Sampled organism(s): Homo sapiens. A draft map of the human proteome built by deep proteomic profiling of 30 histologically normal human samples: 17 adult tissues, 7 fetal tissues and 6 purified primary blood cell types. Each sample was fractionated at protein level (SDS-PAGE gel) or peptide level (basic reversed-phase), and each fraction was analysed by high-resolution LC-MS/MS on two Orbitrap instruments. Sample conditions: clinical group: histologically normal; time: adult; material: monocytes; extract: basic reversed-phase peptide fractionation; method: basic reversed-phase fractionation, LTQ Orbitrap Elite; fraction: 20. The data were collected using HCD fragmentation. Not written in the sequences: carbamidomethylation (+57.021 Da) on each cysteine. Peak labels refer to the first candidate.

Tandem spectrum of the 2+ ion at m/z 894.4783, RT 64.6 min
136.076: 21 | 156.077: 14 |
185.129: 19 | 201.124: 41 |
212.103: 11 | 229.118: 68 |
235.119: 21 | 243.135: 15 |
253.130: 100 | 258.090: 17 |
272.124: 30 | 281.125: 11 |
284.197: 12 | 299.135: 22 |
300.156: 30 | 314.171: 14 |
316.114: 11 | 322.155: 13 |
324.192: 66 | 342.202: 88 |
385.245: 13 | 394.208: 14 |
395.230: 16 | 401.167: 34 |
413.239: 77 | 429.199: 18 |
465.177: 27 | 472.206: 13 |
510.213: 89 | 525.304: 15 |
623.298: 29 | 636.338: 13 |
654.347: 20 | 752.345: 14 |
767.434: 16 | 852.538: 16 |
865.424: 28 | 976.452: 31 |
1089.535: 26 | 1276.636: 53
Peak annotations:
156.077	y1
185.129	internal LA
201.124	a2
212.103	internal PN
229.118	b2
235.119	y2-H2O
243.135	internal LE
253.130	y2
258.090	internal PC
281.125	internal PNS-H2O
284.197	internal VLA
299.135	internal PNS
324.192	b3-H2O
342.202	b3
385.245	a4
395.230	b4-H2O
413.239	b4
510.213	y4
525.304	internal PNSIL
623.298	y5
654.347	internal PNSILE
752.345	y6
865.424	y7
1276.636	y11
Proposed sequence: EVLAVPNSILELPCPH (confidence 90%)
Elemental formula: C80H130N20O24S; Monoisotopic mass: 1786.9288 Da; Error: +7.4 ppm; Share of listed intensity explained: 72%; Source protein: Semaphorin-4A (SEMA4A, Q9H3S1); Location: 567-582; Protein's organism: Homo sapiens; Precursor neutral mass: 1786.942 Da